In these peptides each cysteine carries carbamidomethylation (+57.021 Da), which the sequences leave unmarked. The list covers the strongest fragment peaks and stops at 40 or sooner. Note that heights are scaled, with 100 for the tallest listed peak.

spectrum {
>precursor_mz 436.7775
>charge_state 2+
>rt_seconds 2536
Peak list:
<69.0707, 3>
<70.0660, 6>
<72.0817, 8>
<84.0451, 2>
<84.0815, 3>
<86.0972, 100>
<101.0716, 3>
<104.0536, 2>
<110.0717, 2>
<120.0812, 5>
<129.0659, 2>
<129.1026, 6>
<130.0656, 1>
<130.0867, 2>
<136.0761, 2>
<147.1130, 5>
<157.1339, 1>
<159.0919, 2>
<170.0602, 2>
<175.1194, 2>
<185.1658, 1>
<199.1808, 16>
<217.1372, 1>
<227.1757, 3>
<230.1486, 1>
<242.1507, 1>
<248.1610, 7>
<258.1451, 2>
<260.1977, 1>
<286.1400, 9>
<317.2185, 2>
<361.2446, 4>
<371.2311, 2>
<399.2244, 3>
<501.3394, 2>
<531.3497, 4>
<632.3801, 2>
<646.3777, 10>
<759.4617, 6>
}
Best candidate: ILDGLITK (confidence 99%)
Mods: none
Molecular formula: C40H73N9O12
Monoisotopic mass: 871.5379 Da
Stretches of unproven order: none
Peak labels:
  86.0972 imm. L/I
  199.1808 a2+
  646.3777 y6+
  286.1400 internal-LDG
  248.1610 y2+
  759.4617 y7+
  129.1026 y1-H2O+
  147.1130 y1+
  361.2446 y3+
  531.3497 y5+
  399.2244 b4+
  227.1757 b2+
  84.0815 imm. K-NH3
  371.2311 y7-H2O++
  130.0867 y1-NH3+
  230.1486 y2-H2O+

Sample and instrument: Peptides were produced with trypsin as the protease. Fragmentation technique: HCD.